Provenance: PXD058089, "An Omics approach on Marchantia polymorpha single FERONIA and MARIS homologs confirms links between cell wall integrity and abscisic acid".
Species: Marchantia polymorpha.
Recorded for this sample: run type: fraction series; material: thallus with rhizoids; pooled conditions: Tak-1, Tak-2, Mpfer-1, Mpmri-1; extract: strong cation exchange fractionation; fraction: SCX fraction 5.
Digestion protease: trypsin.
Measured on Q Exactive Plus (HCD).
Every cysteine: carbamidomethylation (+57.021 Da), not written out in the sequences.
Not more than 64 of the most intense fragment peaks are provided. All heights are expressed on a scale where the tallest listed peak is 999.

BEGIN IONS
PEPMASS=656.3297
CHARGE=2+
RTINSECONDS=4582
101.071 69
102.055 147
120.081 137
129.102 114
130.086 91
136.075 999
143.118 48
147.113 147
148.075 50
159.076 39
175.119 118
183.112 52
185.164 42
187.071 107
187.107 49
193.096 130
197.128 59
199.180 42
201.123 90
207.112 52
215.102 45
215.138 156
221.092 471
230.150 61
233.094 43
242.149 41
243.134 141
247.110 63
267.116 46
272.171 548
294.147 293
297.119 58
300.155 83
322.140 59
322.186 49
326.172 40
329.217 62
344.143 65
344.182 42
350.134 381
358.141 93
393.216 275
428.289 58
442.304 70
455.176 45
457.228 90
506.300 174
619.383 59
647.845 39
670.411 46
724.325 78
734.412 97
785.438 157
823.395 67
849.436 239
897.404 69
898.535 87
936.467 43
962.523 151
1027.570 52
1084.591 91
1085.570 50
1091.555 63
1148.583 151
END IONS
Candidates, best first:
* YGELDDIIVM[+15.9949]K | secure, 99%
Mass error: +1.6 ppm; Intensity explained: 69%; Backbone bonds with an ion: 10 of 10; Source protein: RRM domain-containing protein (MARPO_0158s0019, A0A2R6W464); Protein positions: 29-39; Taxon: Marchantia polymorpha; Stretches of unproven order: none
Peak annotations: y1 147.113 | y2 294.147 | y3 393.216 | y4 506.300 | y5 619.383 | y6 734.412 | y7 849.436 | y8 962.523 | y9 1091.555 | y10 1148.583 | b2 221.092 | b3 350.134 | y1-H2O 129.102 | y1-NH3 130.086 | y2-CH4SO 230.150 | y3-CH4SO 329.217 | y4-CH4SO 442.304 | y6-CH4SO 670.411 | y7-CH4SO 785.438 | y9-CH4SO 1027.570 | y10-CH4SO 1084.591 | a2 193.096 | a3 322.140 | internal GE-CO 159.076 | internal GE 187.071 | internal EL-CO 215.138 | internal EL 243.134 | internal VM[+15.9949] 247.110 | internal GEL 300.155 | internal LDD 344.143 | internal LDDI 457.228 | immonium E 102.055 | immonium Y 136.075